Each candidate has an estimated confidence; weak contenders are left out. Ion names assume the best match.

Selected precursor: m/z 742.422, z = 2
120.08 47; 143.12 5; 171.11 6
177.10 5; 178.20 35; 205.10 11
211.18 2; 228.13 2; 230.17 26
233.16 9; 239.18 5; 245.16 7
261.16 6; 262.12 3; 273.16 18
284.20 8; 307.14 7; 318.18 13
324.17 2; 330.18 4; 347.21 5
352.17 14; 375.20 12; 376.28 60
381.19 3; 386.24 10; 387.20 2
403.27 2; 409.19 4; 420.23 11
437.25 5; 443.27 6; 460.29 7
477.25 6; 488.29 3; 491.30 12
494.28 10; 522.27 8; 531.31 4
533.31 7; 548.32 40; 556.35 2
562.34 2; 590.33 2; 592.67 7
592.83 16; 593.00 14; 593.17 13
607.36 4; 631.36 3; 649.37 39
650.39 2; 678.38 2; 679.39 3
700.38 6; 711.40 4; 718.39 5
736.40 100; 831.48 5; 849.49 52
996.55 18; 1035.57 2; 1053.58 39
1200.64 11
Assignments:
F immonium: 120.08
a2+: 143.12
b2+: 171.11
internal-FG-CO: 177.10
internal-FG: 205.10
intact tag: 230.17
internal-IF-CO: 233.16
internal-IF: 261.16
b3+: 284.20
internal-GIF: 318.18
internal-FGF: 352.17
internal-GIFG: 375.20
y1+: 376.28
a5+: 460.29
b5+: 488.29
y2+: 491.30
y3+: 548.32
y4-H2O+: 631.36
y4+: 649.37
y5-H2O+: 718.39
y5+: 736.40
y6-H2O+: 831.48
y6+: 849.49
y7+: 996.55
y8-H2O+: 1035.57
y8+: 1053.58
y9+: 1200.64
Sequence: LGIFGFLSTGDK[TMT6plex], probability 99%
Calculated mass: 1482.8285 Da
Matched intensity: 69%
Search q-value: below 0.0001
Order taken from the database: L1-G2

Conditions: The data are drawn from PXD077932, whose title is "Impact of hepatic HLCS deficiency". The analysed material came from Mus musculus. Study of how liver-specific loss of the biotin ligase Hlcs, which removes all biotin-dependent carboxylation, changes the liver proteome. Livers of 24 h fasted Hlcs floxed mice injected with eGFP (control) or iCre virus were pooled in one TMT 10-plex set and fractionated into 24 fractions. Sample details: run type: fraction series; material: liver; genotype: Hlcs floxed; time: 24 h fasted; tmt mix: eGFP-injected control and iCre-injected Hlcs liver knockout; fraction: 12. The protease used was trypsin. MS2 spectra: HCD, acquired on Orbitrap Fusion Lumos.